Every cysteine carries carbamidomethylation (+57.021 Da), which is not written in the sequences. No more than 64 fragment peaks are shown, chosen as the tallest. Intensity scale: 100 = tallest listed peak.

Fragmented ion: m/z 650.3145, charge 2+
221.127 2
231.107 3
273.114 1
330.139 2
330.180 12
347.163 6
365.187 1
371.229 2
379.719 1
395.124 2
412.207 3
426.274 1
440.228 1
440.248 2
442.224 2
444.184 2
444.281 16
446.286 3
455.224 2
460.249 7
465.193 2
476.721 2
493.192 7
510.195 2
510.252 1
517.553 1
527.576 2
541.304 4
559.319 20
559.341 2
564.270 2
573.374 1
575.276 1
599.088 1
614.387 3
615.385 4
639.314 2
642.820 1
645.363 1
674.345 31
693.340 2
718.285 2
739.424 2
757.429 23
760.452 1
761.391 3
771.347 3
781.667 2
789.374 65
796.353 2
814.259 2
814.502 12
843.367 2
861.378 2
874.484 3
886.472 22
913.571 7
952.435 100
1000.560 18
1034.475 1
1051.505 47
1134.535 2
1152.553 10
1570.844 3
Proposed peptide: FTVYDDVLDGR [0.99]
Mass error: +0.1 ppm
Matched intensity: 64%
Observed mass: 1298.614 Da
Order taken from the database: D9-R11
Annotated peaks:
- y3, 347.16
- y4, 460.25
- y5, 559.32
- y6, 674.35
- y7, 789.37
- y8, 952.44
- y8++, 476.72
- y9, 1051.51
- y10, 1152.55
- y3-NH3, 330.14
- y5-H2O, 541.30
- y9-NH3, 1034.48
- y10-H2O, 1134.54
- b3-H2O, 330.18
- a2, 221.13
- internal-VYDD, 493.19
Probable second peptide in the scan: GQSLVSLAVPVTK/2 at m/z 649.89, with y4 444.28, y6 614.39, y8 814.50, y9 913.57

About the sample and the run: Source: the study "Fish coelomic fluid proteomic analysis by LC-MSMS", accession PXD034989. Protease used: trypsin. Instrument of acquisition: timsTOF Pro.